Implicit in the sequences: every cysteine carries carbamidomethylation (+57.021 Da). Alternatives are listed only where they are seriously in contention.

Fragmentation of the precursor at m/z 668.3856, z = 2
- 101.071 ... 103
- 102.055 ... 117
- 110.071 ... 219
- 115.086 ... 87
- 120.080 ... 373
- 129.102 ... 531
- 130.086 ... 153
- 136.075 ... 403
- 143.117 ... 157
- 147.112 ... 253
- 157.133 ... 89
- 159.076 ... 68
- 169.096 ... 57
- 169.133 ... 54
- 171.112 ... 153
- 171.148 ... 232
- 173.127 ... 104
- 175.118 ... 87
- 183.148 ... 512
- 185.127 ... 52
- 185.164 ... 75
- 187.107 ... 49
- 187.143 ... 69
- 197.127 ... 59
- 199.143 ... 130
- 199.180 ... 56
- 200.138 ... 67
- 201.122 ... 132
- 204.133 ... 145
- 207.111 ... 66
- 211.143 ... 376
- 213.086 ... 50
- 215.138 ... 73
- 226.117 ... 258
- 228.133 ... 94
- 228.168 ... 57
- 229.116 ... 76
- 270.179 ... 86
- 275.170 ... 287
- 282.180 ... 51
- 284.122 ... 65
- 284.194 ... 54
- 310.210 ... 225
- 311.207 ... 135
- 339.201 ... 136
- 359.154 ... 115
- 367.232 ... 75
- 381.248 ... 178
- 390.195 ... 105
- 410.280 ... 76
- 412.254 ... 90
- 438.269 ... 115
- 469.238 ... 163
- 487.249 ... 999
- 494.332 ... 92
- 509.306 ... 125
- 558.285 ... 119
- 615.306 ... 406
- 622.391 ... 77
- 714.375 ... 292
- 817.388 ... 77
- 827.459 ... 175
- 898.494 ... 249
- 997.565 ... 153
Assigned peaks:
y5	487.25
y1-H2O	129.10
internal PI-CO	183.15
y7	615.31
internal PI	211.14
y8	714.38
y3	275.17
b3	226.12
y1	147.11
y10	898.49
internal PIV	310.21
internal APIV	381.25
y9	827.46
internal VA-CO	143.12
internal VA	171.11
y1-NH3	130.09
y11	997.57
y2	204.13
b4	339.20
a4	311.21
b6	509.31
y6	558.29
b5	438.27
y4	390.20
a2	101.07
internal VGA	228.13
internal PIVAL	494.33
internal AL-CO	157.13
internal LVG	270.18
b7	622.39
internal APN[Deamidated]	284.12
internal AP	169.10
internal IVA	284.19
internal AL	185.13
internal API	282.18
internal PN[Deamidated]	213.09
y2-NH3	187.11
Sequences that fit:
1. GAPIVALVGAPN[Deamidated]AGK (0.99)
Elemental formula: C60H102N16O18
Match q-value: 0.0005
Neutral mass: 1334.757 Da
Order not shown by the fragments: G1-P3

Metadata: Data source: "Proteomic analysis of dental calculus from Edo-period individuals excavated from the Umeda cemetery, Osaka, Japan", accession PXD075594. Sample conditions: organism: Homo sapiens; material: dental calculus (archaeological). Proteolysis was carried out with trypsin. Fragmentation: HCD; instrument: Q Exactive Plus.